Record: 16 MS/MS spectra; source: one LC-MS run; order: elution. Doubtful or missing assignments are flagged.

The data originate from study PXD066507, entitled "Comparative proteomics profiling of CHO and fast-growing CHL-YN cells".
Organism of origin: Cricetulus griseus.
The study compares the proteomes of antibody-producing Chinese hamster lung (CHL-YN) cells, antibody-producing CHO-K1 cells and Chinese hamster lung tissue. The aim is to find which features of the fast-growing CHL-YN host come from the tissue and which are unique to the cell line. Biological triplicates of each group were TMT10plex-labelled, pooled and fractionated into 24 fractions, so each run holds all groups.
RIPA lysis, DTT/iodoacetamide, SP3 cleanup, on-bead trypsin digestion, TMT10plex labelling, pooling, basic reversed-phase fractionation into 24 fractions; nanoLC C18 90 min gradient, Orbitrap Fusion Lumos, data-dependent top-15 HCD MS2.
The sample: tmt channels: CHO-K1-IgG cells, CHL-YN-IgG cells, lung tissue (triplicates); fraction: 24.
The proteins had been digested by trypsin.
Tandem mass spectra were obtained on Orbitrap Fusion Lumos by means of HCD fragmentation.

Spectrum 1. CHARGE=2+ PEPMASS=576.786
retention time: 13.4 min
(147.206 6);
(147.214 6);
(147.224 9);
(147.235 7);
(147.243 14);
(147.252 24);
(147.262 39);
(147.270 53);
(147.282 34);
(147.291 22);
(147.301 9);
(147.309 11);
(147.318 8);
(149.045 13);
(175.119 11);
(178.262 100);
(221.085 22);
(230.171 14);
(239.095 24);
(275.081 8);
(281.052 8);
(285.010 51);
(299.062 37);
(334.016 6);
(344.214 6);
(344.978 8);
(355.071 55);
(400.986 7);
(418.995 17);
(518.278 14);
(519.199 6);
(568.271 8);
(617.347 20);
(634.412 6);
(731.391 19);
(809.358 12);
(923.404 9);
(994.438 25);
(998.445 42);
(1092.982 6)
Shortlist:
- (+229.16)-NSSVNC(+57.02)SR 0.90
Taxon: Cricetulus griseus
Peak identities:
| m/z | ion |
|---|---|
| 175.119 | y1 |
| 809.358 | y7 |
| 344.214 | b1 |
| 518.278 | b3 |
| 617.347 | b4 |
| 731.391 | b5 |
| 519.199 | y4-NH3 |
| 568.271 | precursor-NH3(2+) |
| 230.171 | tag ion |

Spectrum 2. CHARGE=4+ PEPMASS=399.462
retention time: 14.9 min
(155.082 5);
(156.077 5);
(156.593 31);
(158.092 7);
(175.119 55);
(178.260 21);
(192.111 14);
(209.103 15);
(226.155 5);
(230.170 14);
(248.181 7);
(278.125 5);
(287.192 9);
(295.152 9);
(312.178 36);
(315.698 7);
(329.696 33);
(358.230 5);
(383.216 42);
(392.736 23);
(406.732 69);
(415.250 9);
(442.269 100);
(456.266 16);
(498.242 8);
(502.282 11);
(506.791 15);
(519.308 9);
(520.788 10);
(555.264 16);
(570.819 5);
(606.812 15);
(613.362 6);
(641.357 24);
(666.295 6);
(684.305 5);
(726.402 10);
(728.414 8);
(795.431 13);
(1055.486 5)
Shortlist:
- (+229.16)-GAGSRPGVEGDAHR 0.99
Taxon: Cricetulus griseus
Peak identities:
| m/z | ion |
|---|---|
| 175.119 | y1 |
| 312.178 | y2 |
| 156.593 | y2(2+) |
| 383.216 | y3 |
| 192.111 | y3(2+) |
| 498.242 | y4 |
| 555.264 | y5 |
| 684.305 | y6 |
| 287.192 | b1 |
| 358.230 | b2 |
| 415.250 | b3 |
| 502.282 | b4 |
| 329.696 | b5(2+) |
| 406.732 | b7(2+) |
| 456.266 | b8(2+) |
| 520.788 | b9(2+) |
| 606.812 | b11(2+) |
| 158.092 | y1-NH3 |
| 295.152 | y2-NH3 |
| 666.295 | y6-H2O |
| 641.357 | b5-NH3 |
| 795.431 | b7-NH3 |
| 155.082 | int PG |
| 209.103 | int AH |
| 230.170 | tag ion |

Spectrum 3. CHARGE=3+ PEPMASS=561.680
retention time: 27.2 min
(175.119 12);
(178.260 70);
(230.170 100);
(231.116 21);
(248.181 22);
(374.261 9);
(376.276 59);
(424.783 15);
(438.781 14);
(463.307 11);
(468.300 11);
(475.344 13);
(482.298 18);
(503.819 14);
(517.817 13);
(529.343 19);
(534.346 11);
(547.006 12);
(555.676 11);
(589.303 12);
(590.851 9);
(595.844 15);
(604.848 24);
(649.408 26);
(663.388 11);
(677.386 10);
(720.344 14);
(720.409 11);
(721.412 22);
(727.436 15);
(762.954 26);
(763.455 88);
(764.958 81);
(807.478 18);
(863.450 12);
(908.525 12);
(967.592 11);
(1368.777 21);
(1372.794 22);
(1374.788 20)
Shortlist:
- (+229.16)-SK(+229.16)TTSASSVK(+229.16) 0.99
Peak identities:
| m/z | ion |
|---|---|
| 376.276 | y1 |
| 475.344 | y2 |
| 649.408 | y4 |
| 807.478 | y6 |
| 908.525 | y7 |
| 438.781 | b4(2+) |
| 482.298 | b5(2+) |
| 517.817 | b6(2+) |
| 604.848 | b8(2+) |
| 595.844 | b8-H2O(2+) |
| 555.676 | precursor-H2O(3+) |
| 230.170 | tag ion |

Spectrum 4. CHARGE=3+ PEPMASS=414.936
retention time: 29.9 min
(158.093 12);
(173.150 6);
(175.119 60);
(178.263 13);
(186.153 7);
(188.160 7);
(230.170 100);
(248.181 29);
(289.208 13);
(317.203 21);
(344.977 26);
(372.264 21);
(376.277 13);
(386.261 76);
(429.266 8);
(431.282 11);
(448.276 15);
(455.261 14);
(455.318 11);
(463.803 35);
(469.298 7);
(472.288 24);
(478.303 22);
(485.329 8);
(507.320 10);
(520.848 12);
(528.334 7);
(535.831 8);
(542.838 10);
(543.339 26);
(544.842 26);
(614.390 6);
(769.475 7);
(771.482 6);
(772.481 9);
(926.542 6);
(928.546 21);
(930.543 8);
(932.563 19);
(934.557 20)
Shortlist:
- (+229.16)-SPK(+229.16)PSLR 0.90
Peak identities:
| m/z | ion |
|---|---|
| 175.119 | y1 |
| 472.288 | y4 |
| 463.803 | y6(2+) |
| 317.203 | b1 |
| 386.261 | b3(2+) |
| 478.303 | b5(2+) |
| 158.093 | y1-NH3 |
| 455.261 | y4-NH3 |
| 469.298 | b5-H2O(2+) |
| 289.208 | a1 |
| 230.170 | tag ion |

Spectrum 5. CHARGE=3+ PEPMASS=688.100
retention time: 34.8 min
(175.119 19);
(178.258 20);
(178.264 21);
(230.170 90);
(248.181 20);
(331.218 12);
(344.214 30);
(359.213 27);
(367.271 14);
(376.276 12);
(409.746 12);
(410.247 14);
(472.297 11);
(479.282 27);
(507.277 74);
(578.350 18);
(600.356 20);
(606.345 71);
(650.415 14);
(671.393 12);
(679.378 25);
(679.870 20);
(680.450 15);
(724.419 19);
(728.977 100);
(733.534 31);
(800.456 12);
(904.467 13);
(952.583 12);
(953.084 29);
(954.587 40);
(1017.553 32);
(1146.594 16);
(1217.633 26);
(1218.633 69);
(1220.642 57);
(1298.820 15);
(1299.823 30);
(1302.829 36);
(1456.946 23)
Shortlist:
- (+229.16)-NYVPPK(+229.16)GDK(+229.16)K(+229.16) 0.99
Peak identities:
| m/z | ion |
|---|---|
| 376.276 | y1 |
| 733.534 | y2 |
| 367.271 | y2(2+) |
| 680.450 | y6(2+) |
| 1456.946 | y7 |
| 728.977 | y7(2+) |
| 344.214 | b1 |
| 507.277 | b2 |
| 606.345 | b3 |
| 800.456 | b5 |
| 479.282 | a2 |
| 578.350 | a3 |
| 724.419 | int PPK(+229.16)GD |
| 230.170 | tag ion |

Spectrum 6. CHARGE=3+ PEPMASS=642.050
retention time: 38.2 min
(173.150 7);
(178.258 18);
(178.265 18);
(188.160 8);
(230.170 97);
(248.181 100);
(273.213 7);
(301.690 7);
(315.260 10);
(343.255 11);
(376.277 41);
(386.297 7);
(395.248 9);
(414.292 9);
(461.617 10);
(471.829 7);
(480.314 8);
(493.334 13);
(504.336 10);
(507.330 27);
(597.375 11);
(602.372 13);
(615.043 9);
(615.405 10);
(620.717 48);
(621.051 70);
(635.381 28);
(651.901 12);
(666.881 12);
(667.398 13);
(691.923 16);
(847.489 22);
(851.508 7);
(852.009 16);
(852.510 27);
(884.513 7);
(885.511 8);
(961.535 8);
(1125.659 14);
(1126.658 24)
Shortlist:
- (+229.16)-LAQK(+229.16)NPM(+15.99)YQK(+229.16) 0.99
Peak identities:
| m/z | ion |
|---|---|
| 376.277 | y1 |
| 504.336 | y2 |
| 667.398 | y3 |
| 343.255 | b1 |
| 414.292 | b2 |
| 507.330 | b5(2+) |
| 847.489 | y5-CH4SO |
| 961.535 | y6-CH4SO |
| 315.260 | a1 |
| 386.297 | a2 |
| 620.717 | precursor-CH4SO(3+) |
| 230.170 | tag ion |
| 621.051 | precursor-CH4SO(3+) 13C |

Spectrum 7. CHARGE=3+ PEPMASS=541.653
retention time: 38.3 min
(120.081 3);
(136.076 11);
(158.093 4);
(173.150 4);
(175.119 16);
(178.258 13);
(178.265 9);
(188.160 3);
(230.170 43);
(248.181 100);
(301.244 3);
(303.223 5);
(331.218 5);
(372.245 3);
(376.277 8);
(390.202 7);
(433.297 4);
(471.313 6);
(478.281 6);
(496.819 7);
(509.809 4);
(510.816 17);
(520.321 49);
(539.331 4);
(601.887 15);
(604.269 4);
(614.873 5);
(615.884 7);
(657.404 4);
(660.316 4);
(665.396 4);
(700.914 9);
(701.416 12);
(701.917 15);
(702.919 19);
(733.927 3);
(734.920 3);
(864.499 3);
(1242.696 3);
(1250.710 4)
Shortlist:
- (+229.16)-TFQGK(+229.16)PIM(+15.99)AR 0.90
Peak identities:
| m/z | ion |
|---|---|
| 175.119 | y1 |
| 331.218 | b1 |
| 510.816 | b5(2+) |
| 615.884 | b7(2+) |
| 158.093 | y1-NH3 |
| 539.331 | y5-CH4SO |
| 303.223 | a1 |
| 520.321 | precursor-CH4SO(3+) |
| 120.081 | imm. F |
| 230.170 | tag ion |

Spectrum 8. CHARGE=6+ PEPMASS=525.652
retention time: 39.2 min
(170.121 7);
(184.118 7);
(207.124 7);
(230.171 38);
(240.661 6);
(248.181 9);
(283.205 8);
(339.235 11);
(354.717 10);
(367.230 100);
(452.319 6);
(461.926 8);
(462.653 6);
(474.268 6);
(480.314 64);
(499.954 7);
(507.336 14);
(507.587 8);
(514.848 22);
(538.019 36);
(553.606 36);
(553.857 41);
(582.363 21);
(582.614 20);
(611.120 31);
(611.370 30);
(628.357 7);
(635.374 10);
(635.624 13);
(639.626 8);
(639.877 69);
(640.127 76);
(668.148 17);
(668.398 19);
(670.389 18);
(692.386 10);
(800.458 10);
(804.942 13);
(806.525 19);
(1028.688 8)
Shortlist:
- (+229.16)-HLLDDDGQGK(+229.16)PEK(+229.16)PPTK(+229.16)K(+229.16) 0.90
Peak identities:
| m/z | ion |
|---|---|
| 1028.688 | y5 |
| 514.848 | y5(2+) |
| 462.653 | y6(3+) |
| 806.525 | y8(2+) |
| 538.019 | y8(3+) |
| 367.230 | b1 |
| 184.118 | b1(2+) |
| 480.314 | b2 |
| 240.661 | b2(2+) |
| 354.717 | b4(2+) |
| 339.235 | a1 |
| 452.319 | a2 |
| 230.171 | tag ion |

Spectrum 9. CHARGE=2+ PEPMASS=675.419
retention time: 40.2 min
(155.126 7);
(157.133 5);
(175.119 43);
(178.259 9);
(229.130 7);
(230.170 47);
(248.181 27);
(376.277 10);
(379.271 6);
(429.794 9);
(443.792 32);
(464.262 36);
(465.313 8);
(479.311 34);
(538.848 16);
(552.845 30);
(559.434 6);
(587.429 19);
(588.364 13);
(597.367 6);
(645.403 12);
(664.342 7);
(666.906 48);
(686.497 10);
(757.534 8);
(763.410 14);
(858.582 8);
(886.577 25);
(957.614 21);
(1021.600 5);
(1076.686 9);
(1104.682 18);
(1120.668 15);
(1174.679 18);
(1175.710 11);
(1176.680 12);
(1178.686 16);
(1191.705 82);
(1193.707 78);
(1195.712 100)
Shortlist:
- (+229.16)-K(+229.16)VAEAFAR 0.99
Peak identities:
| m/z | ion |
|---|---|
| 175.119 | y1 |
| 464.262 | y4 |
| 664.342 | y6 |
| 763.410 | y7 |
| 587.429 | b1 |
| 686.497 | b2 |
| 757.534 | b3 |
| 886.577 | b4 |
| 443.792 | b4(2+) |
| 957.614 | b5 |
| 479.311 | b5(2+) |
| 1104.682 | b6 |
| 552.845 | b6(2+) |
| 1175.710 | b7 |
| 588.364 | b7(2+) |
| 229.130 | y2-NH3 |
| 559.434 | a1 |
| 858.582 | a4 |
| 1076.686 | a6 |
| 666.906 | precursor-NH3(2+) |
| 230.170 | tag ion |

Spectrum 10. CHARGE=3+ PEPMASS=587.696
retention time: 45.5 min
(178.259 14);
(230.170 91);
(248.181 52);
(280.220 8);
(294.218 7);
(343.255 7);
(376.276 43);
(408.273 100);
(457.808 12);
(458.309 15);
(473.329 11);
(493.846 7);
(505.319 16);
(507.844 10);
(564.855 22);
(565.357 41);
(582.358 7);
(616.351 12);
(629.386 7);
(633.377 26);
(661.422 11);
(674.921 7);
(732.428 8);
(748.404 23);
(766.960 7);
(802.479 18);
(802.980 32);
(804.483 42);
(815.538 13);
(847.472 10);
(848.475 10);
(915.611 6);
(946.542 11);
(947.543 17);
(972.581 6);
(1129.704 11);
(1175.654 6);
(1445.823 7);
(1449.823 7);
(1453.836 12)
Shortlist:
- (+229.16)-K(+229.16)LDVVDQEK(+229.16) 0.99
Peak identities:
| m/z | ion |
|---|---|
| 376.276 | y1 |
| 505.319 | y2 |
| 633.377 | y3 |
| 748.404 | y4 |
| 847.472 | y5 |
| 946.542 | y6 |
| 294.218 | b1(2+) |
| 815.538 | b3 |
| 408.273 | b3(2+) |
| 457.808 | b4(2+) |
| 564.855 | b6(2+) |
| 616.351 | y3-NH3 |
| 230.170 | tag ion |
| 848.475 | y5 13C |

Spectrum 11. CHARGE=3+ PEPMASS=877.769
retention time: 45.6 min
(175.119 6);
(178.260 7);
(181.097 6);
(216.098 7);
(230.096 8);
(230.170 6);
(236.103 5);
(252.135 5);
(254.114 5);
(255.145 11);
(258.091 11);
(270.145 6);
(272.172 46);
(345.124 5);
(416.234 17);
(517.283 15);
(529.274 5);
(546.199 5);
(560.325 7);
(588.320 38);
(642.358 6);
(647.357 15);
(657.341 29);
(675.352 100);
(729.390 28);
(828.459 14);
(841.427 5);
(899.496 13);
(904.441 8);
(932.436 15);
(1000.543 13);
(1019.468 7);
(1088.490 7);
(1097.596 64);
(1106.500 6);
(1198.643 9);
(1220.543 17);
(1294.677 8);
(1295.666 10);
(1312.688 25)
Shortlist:
- (+229.16)-ADTASPC(+57.02)SSNVNTPTAVSLQEPR 0.99
Taxon: Cricetulus griseus
Peak identities:
| m/z | ion |
|---|---|
| 175.119 | y1 |
| 272.172 | y2 |
| 529.274 | y4 |
| 642.358 | y5 |
| 729.390 | y6 |
| 828.459 | y7 |
| 899.496 | y8 |
| 1000.543 | y9 |
| 1097.596 | y10 |
| 1198.643 | y11 |
| 1312.688 | y12 |
| 416.234 | b2 |
| 517.283 | b3 |
| 588.320 | b4 |
| 675.352 | b5 |
| 932.436 | b7 |
| 1019.468 | b8 |
| 1106.500 | b9 |
| 1220.543 | b10 |
| 255.145 | y2-NH3 |
| 1294.677 | y12-H2O |
| 1295.666 | y12-NH3 |
| 841.427 | y16-H2O(2+) |
| 657.341 | b5-H2O |
| 1088.490 | b9-H2O |
| 560.325 | a4 |
| 647.357 | a5 |
| 904.441 | a7 |
| 216.098 | int NT |
| 230.096 | int PC(+57.02)-CO |
| 252.135 | int PTA-H2O |
| 258.091 | int PC(+57.02) |
| 270.145 | int PTA |
| 345.124 | int SPC(+57.02) |
| 546.199 | int PC(+57.02)SSN |
| 230.170 | tag ion |

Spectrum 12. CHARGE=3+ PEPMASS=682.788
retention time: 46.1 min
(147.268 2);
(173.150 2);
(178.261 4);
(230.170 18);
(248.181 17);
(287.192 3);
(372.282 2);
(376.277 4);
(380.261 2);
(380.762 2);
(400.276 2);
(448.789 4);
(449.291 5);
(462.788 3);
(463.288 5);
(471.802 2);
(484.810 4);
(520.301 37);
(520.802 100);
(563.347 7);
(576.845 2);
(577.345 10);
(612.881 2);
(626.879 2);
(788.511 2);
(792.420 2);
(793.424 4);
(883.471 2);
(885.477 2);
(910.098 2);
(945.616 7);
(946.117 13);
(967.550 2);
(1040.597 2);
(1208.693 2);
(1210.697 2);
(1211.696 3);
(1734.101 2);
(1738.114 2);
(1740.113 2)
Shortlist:
- (+229.16)-TK(+229.16)EQLAALK(+229.16)K(+229.16) 0.60
- (+229.16)-GLVK(+229.16)NLK(+229.16)TEK(+229.16) 0.10
Peak identities, taking the likeliest candidate:
| m/z | ion |
|---|---|
| 376.277 | y1 |
| 230.170 | tag ion |

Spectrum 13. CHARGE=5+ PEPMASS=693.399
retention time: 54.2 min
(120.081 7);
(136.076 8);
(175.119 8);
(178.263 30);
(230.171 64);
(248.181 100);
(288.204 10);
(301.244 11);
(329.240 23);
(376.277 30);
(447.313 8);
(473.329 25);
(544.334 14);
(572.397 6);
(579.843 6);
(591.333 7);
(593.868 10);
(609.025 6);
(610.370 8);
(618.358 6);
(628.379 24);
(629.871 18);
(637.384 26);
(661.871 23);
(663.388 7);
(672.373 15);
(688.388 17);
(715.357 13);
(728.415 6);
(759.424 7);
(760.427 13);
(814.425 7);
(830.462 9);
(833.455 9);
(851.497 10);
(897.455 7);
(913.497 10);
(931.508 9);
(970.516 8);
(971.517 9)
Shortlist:
- (+229.16)-NQENVVFVQTDK(+229.16)PMYK(+229.16)PGQPVK(+229.16) 0.60
Peak identities:
| m/z | ion |
|---|---|
| 376.277 | y1 |
| 572.397 | y3 |
| 715.357 | b4 |
| 814.425 | b5 |
| 913.497 | b6 |
| 120.081 | imm. F |
| 136.076 | imm. Y |
| 230.171 | tag ion |

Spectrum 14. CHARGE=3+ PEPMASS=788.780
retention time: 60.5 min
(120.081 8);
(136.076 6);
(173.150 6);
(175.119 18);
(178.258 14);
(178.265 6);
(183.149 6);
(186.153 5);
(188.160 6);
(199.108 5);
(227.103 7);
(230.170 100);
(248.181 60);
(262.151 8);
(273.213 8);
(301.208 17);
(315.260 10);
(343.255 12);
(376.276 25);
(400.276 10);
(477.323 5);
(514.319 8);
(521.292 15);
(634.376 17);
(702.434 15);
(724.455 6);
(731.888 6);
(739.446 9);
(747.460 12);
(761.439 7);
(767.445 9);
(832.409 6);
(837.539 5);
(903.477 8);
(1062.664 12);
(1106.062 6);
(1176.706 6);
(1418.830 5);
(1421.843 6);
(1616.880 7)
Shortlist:
- (+229.16)-LLSAM(+15.99)LVSEGDLTEQK(+229.16)R 0.60
Peak identities:
| m/z | ion |
|---|---|
| 175.119 | y1 |
| 343.255 | b1 |
| 761.439 | b5 |
| 315.260 | a1 |
| 767.445 | precursor-CH4SO(3+) |
| 230.170 | tag ion |

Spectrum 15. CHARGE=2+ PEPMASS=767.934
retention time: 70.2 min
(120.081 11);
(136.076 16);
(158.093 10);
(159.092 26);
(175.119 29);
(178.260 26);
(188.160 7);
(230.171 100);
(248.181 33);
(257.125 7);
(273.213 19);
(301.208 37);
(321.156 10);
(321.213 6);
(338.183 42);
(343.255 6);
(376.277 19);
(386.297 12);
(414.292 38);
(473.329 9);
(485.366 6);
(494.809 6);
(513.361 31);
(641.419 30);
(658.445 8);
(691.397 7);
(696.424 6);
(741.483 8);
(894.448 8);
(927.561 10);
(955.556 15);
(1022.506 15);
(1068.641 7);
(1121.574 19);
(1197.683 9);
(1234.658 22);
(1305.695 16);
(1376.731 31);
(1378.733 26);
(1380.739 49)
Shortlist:
- (+229.16)-ALVQQWLEYR 0.99
Peak identities:
| m/z | ion |
|---|---|
| 175.119 | y1 |
| 338.183 | y2 |
| 894.448 | y6 |
| 1022.506 | y7 |
| 1121.574 | y8 |
| 1234.658 | y9 |
| 301.208 | b1 |
| 414.292 | b2 |
| 513.361 | b3 |
| 641.419 | b4 |
| 955.556 | b6 |
| 1068.641 | b7 |
| 1197.683 | b8 |
| 158.093 | y1-NH3 |
| 321.156 | y2-NH3 |
| 273.213 | a1 |
| 386.297 | a2 |
| 485.366 | a3 |
| 927.561 | a6 |
| 257.125 | int QQ |
| 136.076 | imm. Y |
| 159.092 | imm. W |
| 230.171 | tag ion |

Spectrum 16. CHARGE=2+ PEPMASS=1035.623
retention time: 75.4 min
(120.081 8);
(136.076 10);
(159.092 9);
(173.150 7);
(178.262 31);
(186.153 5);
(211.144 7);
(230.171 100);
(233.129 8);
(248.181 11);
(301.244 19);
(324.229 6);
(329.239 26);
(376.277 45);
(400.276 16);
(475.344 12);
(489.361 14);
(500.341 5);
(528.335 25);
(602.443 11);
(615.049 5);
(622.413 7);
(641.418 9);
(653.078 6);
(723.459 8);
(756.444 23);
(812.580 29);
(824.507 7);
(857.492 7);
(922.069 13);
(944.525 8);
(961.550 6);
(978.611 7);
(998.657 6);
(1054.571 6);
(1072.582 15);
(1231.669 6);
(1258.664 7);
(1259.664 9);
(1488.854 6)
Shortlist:
- (+229.16)-VAQLDTSQWPLLLK(+229.16) 0.99
Peak identities:
| m/z | ion |
|---|---|
| 376.277 | y1 |
| 489.361 | y2 |
| 602.443 | y3 |
| 812.580 | y5 |
| 998.657 | y6 |
| 329.239 | b1 |
| 400.276 | b2 |
| 528.335 | b3 |
| 641.418 | b4 |
| 756.444 | b5 |
| 857.492 | b6 |
| 944.525 | b7 |
| 1072.582 | b8 |
| 1258.664 | b9 |
| 1054.571 | b8-H2O |
| 301.244 | a1 |
| 500.341 | a3 |
| 211.144 | int PL |
| 324.229 | int PLL |
| 159.092 | imm. W |
| 230.171 | tag ion |
| 1259.664 | b9 13C |